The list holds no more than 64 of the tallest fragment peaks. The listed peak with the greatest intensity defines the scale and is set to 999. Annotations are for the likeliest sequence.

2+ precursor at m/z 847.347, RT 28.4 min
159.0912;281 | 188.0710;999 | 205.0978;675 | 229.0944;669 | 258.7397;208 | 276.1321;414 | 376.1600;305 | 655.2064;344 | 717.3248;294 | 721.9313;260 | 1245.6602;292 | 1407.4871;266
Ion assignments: y1 at 205.0978, b2 at 229.0944, y2 at 276.1321, b3 at 376.1600, b6 at 717.3248, immonium W at 159.0912
Top hit: NNFQNVDDNNNEAW, probability 90%
Chemical formula: C70H96N22O28
Theoretical neutral mass: 1692.6764 Da
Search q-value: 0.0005
Residues whose order the peaks leave open: Q4-V6, D7-E12

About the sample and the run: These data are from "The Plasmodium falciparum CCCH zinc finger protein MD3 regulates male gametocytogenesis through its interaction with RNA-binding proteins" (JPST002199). Sample details: organism: Plasmodium falciparum. Protease used: trypsin. Fragmentation used: HCD.